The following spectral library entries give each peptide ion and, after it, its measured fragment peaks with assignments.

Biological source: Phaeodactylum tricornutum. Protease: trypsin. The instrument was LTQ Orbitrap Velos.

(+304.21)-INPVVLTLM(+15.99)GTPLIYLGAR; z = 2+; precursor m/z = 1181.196
• 139.086[6]
• 141.101[8]
• 143.101[18]
• 145.104[15]
• 147.108[12]
• 161.111[6]
• 163.112[7]
• 169.134[6] "int(PV-CO)"
• 175.119[19] "y1"
• 197.128[16] "int(PV)"
• 201.184[21]
• 211.144[10] "int(PL)"
• 219.194[12]
• 286.151[7] "y3-NH3"
• 296.197[13] "int(PVV)"
• 303.178[8] "y3"
• 304.227[19]
• 305.210[31] "cleaved tag"
• 308.221[6]
• 311.172[11] "int(NPV)"
• 314.152[9]
• 321.147[5]
• 324.227[9] "int(PLI)"
• 357.187[9]
• 390.301[21] "a1"
• 409.279[7] "int(PVVL)"
• 410.238[8] "int(NPVV)"
• 416.262[8] "y4"
• 418.294[92] "b1"
• 504.346[14] "a2"
• 510.287[8]
• 531.339[5]
• 532.336[100] "b2"
• 579.321[13] "y5"
• 629.389[23] "b3"
• 700.465[11] "a4"
• 728.458[25] "b4"
• 799.529[6] "a5"
• 815.534[7]
• 827.526[19] "b5"
• 881.568[5]
• 900.535[5]
• 902.545[48] "y8"
• 940.613[11] "b6"
• 952.851[5]
• 1060.615[23] "y10"
• 1116.651[7]
• 1143.651[23] "y11-CH4SO"
• 1174.658[12]
• 1186.644[5]
• 1256.728[17] "y12-CH4SO"
• 1257.786[7]
• 1357.786[27] "y13-CH4SO"
• 1400.807[5]
• 1470.869[40] "y14-CH4SO"
• 1569.931[24] "y15-CH4SO"
• 1669.032[7]
• 1766.042[31] "b14-NH3"
• 1863.037[6]
• 1880.101[23] "y18-CH4SO"
• 1891.126[7]
• 1892.067[8]
• 1950.179[5]
• 1993.194[15]
Probability: 99%

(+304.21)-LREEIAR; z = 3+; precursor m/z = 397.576
• 102.055[18] "immonium E"
• 104.053[14]
• 110.071[25]
• 112.087[25] "immonium R-NH3"
• 143.100[10]
• 153.108[92]
• 157.097[61]
• 158.081[90]
• 159.104[46]
• 160.088[74]
• 161.110[62]
• 162.094[86]
• 165.119[13]
• 175.119[92] "y1"
• 201.184[19]
• 203.183[9]
• 205.190[11]
• 214.634[28]
• 219.194[12]
• 225.116[10]
• 229.129[11] "y2-NH3"
• 229.182[11]
• 246.156[19] "y2"
• 287.701[18] "b2++"
• 297.154[15]
• 305.209[25] "cleaved tag"
• 307.115[24]
• 322.235[10]
• 325.139[18]
• 331.209[23]
• 338.224[11]
• 359.240[31] "y3"
• 377.893[22]
• 378.153[29]
• 378.703[17] "y6-NH3++"
• 391.570[10] "parent-H2O+++"
• 402.745[31]
• 411.235[10]
• 416.743[100] "b4++"
• 418.293[22] "b1"
• 428.261[76]
• 435.318[9]
• 442.311[16]
• 443.758[11]
• 451.316[14]
• 459.288[21]
• 473.285[51] "b5++"
• 488.281[35] "y4"
• 494.807[13]
• 508.804[34] "b6++"
• 512.797[19]
• 515.804[11]
• 517.318[14]
• 517.809[32]
• 521.803[47]
• 523.811[26]
• 524.810[34]
• 557.366[12] "b2-NH3"
• 599.313[12] "y5-H2O"
• 617.324[55] "y5"
• 649.269[27]
• 686.407[9] "b3-NH3"
• 756.400[25] "y6-NH3"
• 869.482[21]
Probability: 99%

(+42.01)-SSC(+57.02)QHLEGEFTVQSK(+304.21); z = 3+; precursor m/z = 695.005
• 101.071[18] "immonium Q"
• 102.055[15] "a1"
• 110.071[12] "immonium H"
• 136.076[11]
• 141.094[13]
• 143.101[12]
• 145.109[16]
• 147.109[12]
• 157.097[19]
• 158.081[18]
• 159.104[15]
• 160.088[11]
• 161.111[24]
• 162.095[13]
• 163.098[13]
• 173.129[16] "int(TV-CO)"
• 175.119[9]
• 187.071[7] "int(EG)"
• 199.071[9] "b2-H2O"
• 201.123[10] "int(TV)"
• 201.183[32]
• 203.184[20]
• 205.190[8]
• 219.194[47]
• 221.194[29]
• 223.201[10]
• 227.175[8]
• 228.134[9] "int(VQ)"
• 231.113[21] "int(FT-H2O)"
• 249.122[10] "int(FT)"
• 305.209[28]
• 323.220[22]
• 324.701[24] "y3-H2O++"
• 333.707[8] "y3++"
• 451.314[77] "y1"
• 477.204[7]
• 510.331[6]
• 528.345[9]
• 529.411[19]
• 538.347[100] "y2"
• 548.361[8]
• 555.391[38]
• 573.400[38]
• 614.234[8] "a5"
• 638.328[9]
• 642.230[38] "b5"
• 648.392[15] "y3-H2O"
• 649.380[43] "y3-NH3"
• 666.405[74] "y3"
• 673.847[19]
• 677.391[18]
• 686.840[14]
• 727.322[9] "a6"
• 755.314[29] "b6"
• 765.476[21] "y4"
• 866.519[7] "y5"
• 884.356[40] "b7"
• 941.378[24] "b8"
• 1042.424[7] "a9"
• 1070.421[81] "b9"
• 1189.498[7] "a10"
• 1217.488[23] "b10"
• 1300.526[39] "b11-H2O"
• 1318.539[13] "b11"
Probability: 99%

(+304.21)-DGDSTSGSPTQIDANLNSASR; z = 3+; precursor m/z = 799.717
• 101.070[8] "immonium Q"
• 136.076[10]
• 157.097[13]
• 158.089[8]
• 159.104[9]
• 161.110[18]
• 162.094[8]
• 163.098[12]
• 171.112[10] "int(PT-CO)"
• 175.119[35] "y1"
• 181.097[9] "int(PT-H2O)"
• 199.108[10] "int(PT)"
• 201.184[6]
• 216.135[8]
• 219.194[10]
• 272.174[6]
• 276.167[24]
• 305.208[9]
• 309.155[14] "int(PTQ-H2O)"
• 327.166[21] "int(PTQ)"
• 345.224[33]
• 368.230[6]
• 392.238[6] "a1"
• 416.194[6]
• 420.239[19] "b1"
• 425.195[8]
• 534.263[18] "y5"
• 555.280[7] "int(PTQID)"
• 592.284[20] "b3"
• 604.788[6]
• 626.397[15]
• 627.403[18]
• 647.347[12] "y6"
• 660.302[6]
• 679.318[12] "b4"
• 693.850[7] "y13++"
• 713.370[8]
• 744.734[12]
• 745.362[12]
• 755.353[9]
• 761.391[27] "y7"
• 762.368[6] "b5-H2O"
• 766.073[9]
• 766.914[56]
• 780.364[16] "b5"
• 782.349[11]
• 832.428[32] "y8"
• 867.394[11] "b6"
• 924.415[22] "b7"
• 932.442[9]
• 947.453[100] "y9"
• 983.458[19] "a8"
• 993.438[33] "b8-H2O"
• 1011.449[98] "b8"
• 1060.540[50] "y10"
• 1171.570[9] "y11-NH3"
• 1188.599[18] "y11"
• 1191.533[10] "b10-H2O"
• 1209.546[13] "b10"
• 1228.612[6]
• 1289.643[11] "y12"
• 1292.612[9]
• 1337.612[15] "b11"
• 1386.691[16] "y13"
Probability: 99%

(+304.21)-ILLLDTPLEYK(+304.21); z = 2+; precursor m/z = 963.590
• 129.103[3]
• 136.076[8] "immonium Y"
• 139.086[7]
• 141.097[12]
• 143.101[15]
• 145.103[14]
• 145.106[14]
• 147.108[14]
• 149.117[8]
• 157.098[4]
• 159.104[6]
• 163.111[4]
• 165.118[3]
• 175.119[5]
• 183.149[9] "int(PL-CO)"
• 188.112[2]
• 190.153[3]
• 199.180[5] "int(LL-CO)"
• 201.184[39]
• 203.183[17]
• 205.190[10]
• 211.144[6] "int(PL)"
• 219.194[23]
• 221.194[11]
• 223.200[6]
• 227.175[9] "int(LL)"
• 233.131[5]
• 251.141[3]
• 285.200[4]
• 304.228[9]
• 305.210[32] "cleaved tag"
• 312.154[2] "int(LDT-H2O)"
• 330.163[3] "int(LDT)"
• 340.187[16] "int(PLE)"
• 342.203[3] "int(LLD)"
• 390.298[20] "a1"
• 396.194[4]
• 417.292[5]
• 418.294[100] "b1"
• 451.315[31] "y1"
• 472.761[3]
• 503.254[3]
• 503.383[7] "a2"
• 507.234[3]
• 530.385[2]
• 531.378[59] "b2"
• 566.806[3]
• 614.378[19] "y2"
• 616.460[8] "a3"
• 644.462[32] "b3"
• 649.353[3]
• 722.421[2]
• 735.379[3]
• 743.419[9] "y3"
• 757.546[11] "b4"
• 872.574[23] "b5"
• 929.592[3]
• 953.559[16] "y5"
• 955.603[5] "b6-H2O"
• 973.618[6] "b6"
• 1054.609[7] "y6"
• 1169.637[4] "y7"
• 1282.728[2] "y8"
• 1621.913[3]
Probability: 99%

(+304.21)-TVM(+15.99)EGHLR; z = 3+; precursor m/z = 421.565
• 102.055[11] "immonium E"
• 110.071[40] "immonium H"
• 141.094[7]
• 143.100[8]
• 145.108[10]
• 147.110[9]
• 153.109[55]
• 157.097[44]
• 158.081[100]
• 159.104[42]
• 160.088[24]
• 161.110[50]
• 162.094[46]
• 175.119[42] "y1"
• 180.629[6]
• 194.626[10]
• 195.087[7]
• 200.085[24]
• 201.184[7]
• 213.134[14] "y3++"
• 219.194[8]
• 221.638[7]
• 228.080[14]
• 230.163[11]
• 241.645[14] "y4++"
• 244.162[11]
• 287.115[7]
• 288.203[23] "y2"
• 289.117[6]
• 297.162[11] "y5-H2O++"
• 305.210[19] "cleaved tag"
• 317.177[20]
• 322.236[6]
• 323.217[8]
• 338.229[6]
• 345.210[8]
• 347.685[14] "y6-CH4SO++"
• 361.674[7]
• 362.234[21]
• 378.262[7] "a1"
• 379.684[14] "y6++"
• 388.248[87]
• 394.229[15]
• 397.220[6]
• 400.232[54] "parent-CH4SO+++"
• 404.172[32]
• 406.257[88] "b1"
• 425.261[28] "y3"
• 465.254[7] "y4-NH3"
• 477.331[16] "a2"
• 482.283[81] "y4"
• 487.316[17] "b2-H2O"
• 505.326[62] "b2"
• 517.272[8]
• 593.316[15] "y5-H2O"
• 611.325[84] "y5"
• 616.342[24]
• 621.312[10]
• 667.339[8]
• 677.337[9]
• 694.363[72] "y6-CH4SO"
• 758.361[32] "y6"
• 793.433[12] "y7-CH4SO"
• 894.481[10]
Probability: 99%